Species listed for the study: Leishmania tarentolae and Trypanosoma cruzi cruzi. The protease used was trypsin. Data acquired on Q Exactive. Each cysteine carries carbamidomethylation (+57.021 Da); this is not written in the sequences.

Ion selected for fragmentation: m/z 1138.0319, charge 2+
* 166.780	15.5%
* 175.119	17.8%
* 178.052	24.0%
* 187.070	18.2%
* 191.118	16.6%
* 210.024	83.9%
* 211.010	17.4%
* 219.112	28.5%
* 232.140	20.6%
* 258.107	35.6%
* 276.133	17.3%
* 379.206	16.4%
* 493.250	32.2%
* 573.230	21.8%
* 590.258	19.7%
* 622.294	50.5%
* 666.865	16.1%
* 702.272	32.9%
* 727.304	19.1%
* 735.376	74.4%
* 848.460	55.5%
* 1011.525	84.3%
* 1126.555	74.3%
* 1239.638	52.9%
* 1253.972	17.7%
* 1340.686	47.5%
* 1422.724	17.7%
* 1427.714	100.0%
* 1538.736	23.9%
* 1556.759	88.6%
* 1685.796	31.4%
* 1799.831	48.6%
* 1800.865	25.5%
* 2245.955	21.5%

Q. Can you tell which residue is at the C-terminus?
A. Arginine [R].

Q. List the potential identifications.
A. FAGEANEESTLDYLLENFGR - 99%

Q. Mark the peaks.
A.
m/z 175.119: y1
m/z 187.070: internal-GE
m/z 191.118: a2
m/z 219.112: b2
m/z 232.140: y2
m/z 258.107: internal-AGE
m/z 276.133: b3
m/z 379.206: y3
m/z 493.250: y4
m/z 573.230: b6-NH3
m/z 590.258: b6
m/z 622.294: y5
m/z 702.272: b7-NH3
m/z 735.376: y6
m/z 848.460: y7
m/z 1011.525: y8
m/z 1126.555: y9
m/z 1239.638: y10
m/z 1340.686: y11
m/z 1427.714: y12
m/z 1538.736: y13-H2O
m/z 1556.759: y13
m/z 1685.796: y14
m/z 1799.831: y15

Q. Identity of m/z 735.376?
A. The ion at m/z 735.376 is y6, corresponding to the last 6 residues (LENFGR), charge 1+.

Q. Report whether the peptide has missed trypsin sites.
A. No.

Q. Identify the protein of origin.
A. Uncharacterized protein (C3747_117g78, A0A2V2WCA7, Trypanosoma cruzi), residues 447 to 466; number of other genes with the same peptide: 3.